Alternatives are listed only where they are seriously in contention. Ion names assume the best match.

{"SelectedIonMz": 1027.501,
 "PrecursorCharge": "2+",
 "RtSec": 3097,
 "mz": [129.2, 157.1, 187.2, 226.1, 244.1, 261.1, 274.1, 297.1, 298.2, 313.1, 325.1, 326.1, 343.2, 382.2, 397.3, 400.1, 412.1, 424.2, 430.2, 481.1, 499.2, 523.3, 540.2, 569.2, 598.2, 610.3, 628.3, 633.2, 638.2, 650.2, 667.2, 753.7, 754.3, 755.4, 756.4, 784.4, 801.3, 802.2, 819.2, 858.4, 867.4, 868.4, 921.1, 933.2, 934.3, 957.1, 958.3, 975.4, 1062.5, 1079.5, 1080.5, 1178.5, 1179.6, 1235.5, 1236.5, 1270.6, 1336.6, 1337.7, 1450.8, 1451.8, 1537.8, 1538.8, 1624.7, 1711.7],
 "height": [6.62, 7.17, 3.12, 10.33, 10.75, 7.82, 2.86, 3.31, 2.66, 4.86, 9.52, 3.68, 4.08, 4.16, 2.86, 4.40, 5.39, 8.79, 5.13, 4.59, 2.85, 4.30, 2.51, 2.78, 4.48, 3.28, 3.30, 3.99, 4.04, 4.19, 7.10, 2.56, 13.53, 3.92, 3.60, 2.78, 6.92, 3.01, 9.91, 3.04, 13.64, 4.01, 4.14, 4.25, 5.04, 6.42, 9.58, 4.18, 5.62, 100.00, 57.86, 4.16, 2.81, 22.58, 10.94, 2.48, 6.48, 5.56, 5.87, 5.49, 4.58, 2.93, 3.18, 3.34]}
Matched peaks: 261.1 = y2; 424.2 = y3; 523.3 = y4; 610.3 = y5; 667.2 = y6; 754.3 = y7; 867.4 = y8; 1079.5 = y10; 540.2 = y10^2; 1178.5 = y11; 1235.5 = y12; 1336.6 = y13; 1450.8 = y14; 1537.8 = y15; 1624.7 = y16; 1711.7 = y17; 157.1 = b2; 244.1 = b3; 343.2 = b4; 430.2 = b5; 819.2 = b9; 975.4 = b11; 650.2 = y6-17; 1062.5 = y10-17; 226.1 = b3-18; 325.1 = b4-18; 412.1 = b5-18; 499.2 = b6-18; 801.3 = b9-18; 858.4 = b10-18; 755.4 = y7 M+1; 868.4 = y8 M+1; 1080.5 = y10 M+1; 1179.6 = y11 M+1; 1236.5 = y12 M+1; 1337.7 = y13 M+1; 1451.8 = y14 M+1; 1538.8 = y15 M+1
Best hit: GVSVSSSNTGVPDISGSVYNK (99%)
Mods: none; Monoisotopic mass: 2052.9964 Da; Share of listed intensity explained: 79%; From protein: UBA domain-containing protein (XELAEV_18000138mg, A0A974BQT3); Residues: 1067-1087; Taxon: Xenopus laevis

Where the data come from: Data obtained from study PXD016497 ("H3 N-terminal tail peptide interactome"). Sample organism: Xenopus laevis. Proteolytic enzyme: trypsin. The measurements used Orbitrap Fusion as the mass spectrometer and HCD for fragmentation. MS2 resolution: low (0.5 m/z tolerance).